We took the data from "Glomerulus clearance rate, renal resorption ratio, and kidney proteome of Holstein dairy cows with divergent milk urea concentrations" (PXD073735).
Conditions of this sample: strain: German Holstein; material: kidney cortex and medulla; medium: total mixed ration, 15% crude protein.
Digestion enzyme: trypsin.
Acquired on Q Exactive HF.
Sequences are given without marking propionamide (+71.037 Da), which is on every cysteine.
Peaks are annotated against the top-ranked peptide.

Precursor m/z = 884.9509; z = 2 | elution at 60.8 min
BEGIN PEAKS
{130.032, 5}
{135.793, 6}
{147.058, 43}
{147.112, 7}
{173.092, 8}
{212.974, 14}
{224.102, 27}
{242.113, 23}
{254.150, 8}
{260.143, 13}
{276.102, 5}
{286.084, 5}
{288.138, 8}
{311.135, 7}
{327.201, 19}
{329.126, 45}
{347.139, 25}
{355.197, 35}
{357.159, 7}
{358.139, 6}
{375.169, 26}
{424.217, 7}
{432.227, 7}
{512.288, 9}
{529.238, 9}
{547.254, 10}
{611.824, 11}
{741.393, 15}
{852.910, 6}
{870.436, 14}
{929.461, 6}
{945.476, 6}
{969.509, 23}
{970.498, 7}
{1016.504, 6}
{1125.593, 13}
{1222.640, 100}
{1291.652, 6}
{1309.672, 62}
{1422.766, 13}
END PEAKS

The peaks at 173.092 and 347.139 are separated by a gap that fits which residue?
The spacing of 174.047 matches cysteine (C) with propionamide, whose residue mass is 174.046.

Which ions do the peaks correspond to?
y1 +K at 147.11; y4 +FAF at 512.29; y6 +TQ at 741.39; y7 +E at 870.44; y8 +V at 969.51; y10 +GV at 1125.59; y11 +P at 1222.64; y11 2+ at 611.82; y12 +S at 1309.67; y13 +I at 1422.77; b2 +AT at 173.09; b3 +C at 347.14; b5 +IS at 547.25; y12-H2O at 1291.65; b3-H2O at 329.13; b5-H2O at 529.24; internal SPG-H2O at 224.10; internal SPG at 242.11; internal PGV at 254.15; internal CI-CO at 260.14; internal TC at 276.10; internal CI at 288.14; internal ISPG at 355.20; internal CIS-H2O at 357.16; internal CIS at 375.17

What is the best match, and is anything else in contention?
ATCISPGVVETQFAFK (0.99)

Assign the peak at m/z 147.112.
What appears at m/z 147.112 is y1, namely the last residue (K), charge 1+.

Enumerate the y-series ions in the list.
y1, y4, y6, y7, y8, y10, y11, y12 and y13.